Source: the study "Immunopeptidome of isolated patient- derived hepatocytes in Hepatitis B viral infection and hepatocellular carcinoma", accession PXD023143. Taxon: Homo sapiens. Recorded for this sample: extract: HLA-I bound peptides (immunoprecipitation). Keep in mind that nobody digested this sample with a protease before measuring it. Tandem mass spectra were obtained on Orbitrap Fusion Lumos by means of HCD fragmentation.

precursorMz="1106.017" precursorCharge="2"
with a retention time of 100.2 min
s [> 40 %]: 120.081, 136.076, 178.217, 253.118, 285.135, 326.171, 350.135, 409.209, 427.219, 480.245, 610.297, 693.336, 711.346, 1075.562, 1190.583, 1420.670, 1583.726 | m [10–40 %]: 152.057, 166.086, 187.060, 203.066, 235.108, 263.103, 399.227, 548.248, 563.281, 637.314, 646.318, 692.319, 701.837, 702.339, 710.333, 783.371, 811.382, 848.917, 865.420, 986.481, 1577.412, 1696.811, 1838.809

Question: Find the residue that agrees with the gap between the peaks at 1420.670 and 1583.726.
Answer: That is a gap of 163.056, so it matches tyrosine (Y) (residue mass 163.063).

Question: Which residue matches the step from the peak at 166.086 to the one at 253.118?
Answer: They sit 87.032 apart, and that matches serine (S) (residue mass 87.032).

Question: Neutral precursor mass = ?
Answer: 2210.019 Da, i.e. (m/z − 1.00728) × 2.

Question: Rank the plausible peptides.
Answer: FHPEVTPGPIDTEYLFDSF
Reliability: secure
Other candidates: -

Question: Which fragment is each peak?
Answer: 166.09 is y(1), 253.12 is y(2), 285.14 is b(2), 610.30 is b(5), 711.35 is b(6), 865.42 is b(8), 1075.56 is b(10), 1190.58 is b(11), 646.32 is b(12)^2+, 1420.67 is b(13), 1583.73 is b(14), 1696.81 is b(15), 848.92 is b(15)^2+, 235.11 is y(2)-H2O, 350.14 is y(3)-H2O, 693.34 is b(6)-H2O, 637.31 is b(12)-H2O^2+, 701.84 is b(13)-H2O^2+, 783.37 is b(14)-H2O^2+, 203.07 is internal-DS, 263.10 is internal-FD, 326.17 is internal-PEV, 427.22 is internal-PEVT, 480.25 is internal-PGPID, 120.08 is immonium F, 136.08 is immonium Y, 702.34 is b(13)-H2O^2+ 13C

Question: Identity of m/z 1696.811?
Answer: At m/z 1696.811: b(15), corresponding to the first 15 residues (FHPEVTPGPIDTEYL), charge 1+.

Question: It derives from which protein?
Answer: Carbamoyl-phosphate synthase [ammonia], mitochondrial (CPS1, P31327), residues 376 to 394.

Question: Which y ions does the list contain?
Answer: y1 and y2.

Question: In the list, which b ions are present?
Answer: b2, b5, b6, b8, b10, b11, b12, b13, b14 and b15.